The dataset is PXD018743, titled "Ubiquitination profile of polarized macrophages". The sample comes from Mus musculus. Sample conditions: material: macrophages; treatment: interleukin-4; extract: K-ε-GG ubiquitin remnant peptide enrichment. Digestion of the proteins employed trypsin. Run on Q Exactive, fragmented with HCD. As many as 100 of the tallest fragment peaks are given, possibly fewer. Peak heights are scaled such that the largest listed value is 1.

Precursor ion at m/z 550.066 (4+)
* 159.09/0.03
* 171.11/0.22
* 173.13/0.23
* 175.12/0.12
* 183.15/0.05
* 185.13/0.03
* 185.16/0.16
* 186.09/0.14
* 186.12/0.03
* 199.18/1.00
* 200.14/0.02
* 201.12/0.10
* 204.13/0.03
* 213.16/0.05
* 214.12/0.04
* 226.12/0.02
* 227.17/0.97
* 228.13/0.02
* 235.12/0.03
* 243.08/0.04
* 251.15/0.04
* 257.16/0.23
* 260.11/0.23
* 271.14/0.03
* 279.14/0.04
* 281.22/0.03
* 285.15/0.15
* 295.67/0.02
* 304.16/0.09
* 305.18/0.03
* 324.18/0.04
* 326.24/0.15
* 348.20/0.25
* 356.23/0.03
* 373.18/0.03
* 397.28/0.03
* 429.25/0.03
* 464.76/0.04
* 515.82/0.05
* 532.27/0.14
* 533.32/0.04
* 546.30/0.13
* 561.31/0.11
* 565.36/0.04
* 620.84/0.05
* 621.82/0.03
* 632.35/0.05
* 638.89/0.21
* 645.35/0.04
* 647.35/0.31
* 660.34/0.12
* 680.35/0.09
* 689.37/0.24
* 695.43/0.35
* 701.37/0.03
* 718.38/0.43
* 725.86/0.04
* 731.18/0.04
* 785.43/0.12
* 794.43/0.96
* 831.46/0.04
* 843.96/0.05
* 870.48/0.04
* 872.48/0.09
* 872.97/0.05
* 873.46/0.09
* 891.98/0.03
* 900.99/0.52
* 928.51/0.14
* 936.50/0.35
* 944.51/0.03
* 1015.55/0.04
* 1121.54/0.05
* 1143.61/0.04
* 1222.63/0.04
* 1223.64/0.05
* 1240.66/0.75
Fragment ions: 175.12 (y1); 304.16 (y2); 546.30 (y3); 647.35 (y4); 324.18 (y4++); 718.38 (y5); 831.46 (y6); 928.51 (y7); 464.76 (y7++); 1015.55 (y8); 1143.61 (y9); 1240.66 (y10); 620.84 (y10++); 689.37 (y11++); 794.43 (y13++); 843.96 (y14++); 872.48 (y15++); 900.99 (y16++); 936.50 (y17++); 227.17 (b2); 326.24 (b3); 397.28 (b4); 701.37 (y5-NH3); 1223.64 (y10-NH3); 680.35 (y11-H2O++); 785.43 (y13-H2O++); 891.98 (y16-H2O++); 199.18 (a2); 171.11 (internal VA); 185.13 (internal LA); 185.16 (internal LV-CO); 186.09 (internal AGG); 213.16 (internal LV); 214.12 (internal GGV); 226.12 (internal PQ); 228.13 (internal VAG); 235.12 (internal HP); 251.15 (internal LH); 285.15 (internal VAGG); 348.20 (internal PLH); 660.34 (internal PLHPQS)
Hits:
1. LLVAGGVPLHPQSPLATK[+114.0429]ER, 99%
Elemental formula: C98H165N29O28
Theoretical neutral mass: 2196.2379 Da
Backbone bonds with an ion: 17 of 19
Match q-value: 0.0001
Protein match: Histone deacetylase 9 (Hdac9, Q99N13)
Organism: Mus musculus